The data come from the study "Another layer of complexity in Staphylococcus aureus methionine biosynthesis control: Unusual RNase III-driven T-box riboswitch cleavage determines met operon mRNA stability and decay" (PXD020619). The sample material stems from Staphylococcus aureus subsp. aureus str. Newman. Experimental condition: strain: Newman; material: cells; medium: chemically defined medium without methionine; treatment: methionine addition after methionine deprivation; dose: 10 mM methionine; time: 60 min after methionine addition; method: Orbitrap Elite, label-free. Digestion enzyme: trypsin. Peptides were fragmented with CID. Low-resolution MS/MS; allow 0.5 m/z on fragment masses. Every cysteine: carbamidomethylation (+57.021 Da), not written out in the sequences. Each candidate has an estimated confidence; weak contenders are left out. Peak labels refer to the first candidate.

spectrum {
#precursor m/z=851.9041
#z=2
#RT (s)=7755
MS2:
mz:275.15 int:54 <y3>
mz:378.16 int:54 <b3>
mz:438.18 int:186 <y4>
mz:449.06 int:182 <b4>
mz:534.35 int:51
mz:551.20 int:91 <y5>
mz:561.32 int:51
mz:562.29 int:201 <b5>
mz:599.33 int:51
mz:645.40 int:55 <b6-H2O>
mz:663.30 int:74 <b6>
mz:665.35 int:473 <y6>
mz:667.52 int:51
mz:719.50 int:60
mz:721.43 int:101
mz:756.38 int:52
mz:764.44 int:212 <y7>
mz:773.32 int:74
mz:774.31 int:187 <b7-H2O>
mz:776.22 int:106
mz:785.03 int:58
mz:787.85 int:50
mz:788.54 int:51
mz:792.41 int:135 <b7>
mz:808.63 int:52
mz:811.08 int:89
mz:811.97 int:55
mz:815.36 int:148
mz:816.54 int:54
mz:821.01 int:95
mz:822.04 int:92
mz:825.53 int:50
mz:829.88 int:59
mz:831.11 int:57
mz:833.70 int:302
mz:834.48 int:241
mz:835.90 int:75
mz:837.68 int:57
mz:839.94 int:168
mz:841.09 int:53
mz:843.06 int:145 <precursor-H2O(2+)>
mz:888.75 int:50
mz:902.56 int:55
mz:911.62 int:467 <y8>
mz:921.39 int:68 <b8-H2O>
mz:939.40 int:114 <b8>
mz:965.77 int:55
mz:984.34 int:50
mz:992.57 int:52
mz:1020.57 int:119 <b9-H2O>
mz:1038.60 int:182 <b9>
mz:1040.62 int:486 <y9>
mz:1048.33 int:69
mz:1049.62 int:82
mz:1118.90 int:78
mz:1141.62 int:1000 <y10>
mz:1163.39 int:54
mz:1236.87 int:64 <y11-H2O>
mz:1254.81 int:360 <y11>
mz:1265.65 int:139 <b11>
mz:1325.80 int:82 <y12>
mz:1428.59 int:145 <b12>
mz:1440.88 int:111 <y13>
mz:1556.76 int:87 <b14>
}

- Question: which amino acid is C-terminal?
  K = lysine.

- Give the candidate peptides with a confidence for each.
  DM[Oxidation]DALTEFVNIYGAK - 99%

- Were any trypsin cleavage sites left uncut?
  No missed sites.

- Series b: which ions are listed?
  b3, b4, b5, b6, b7, b8, b9, b11, b12 and b14.

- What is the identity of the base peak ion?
  Identity of m/z 1141.62: y10 - the last 10 residues (TEFVNIYGAK), charge 1+.

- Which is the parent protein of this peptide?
  Aspartate--tRNA ligase (aspS, A6QHH2), residues 340 to 354.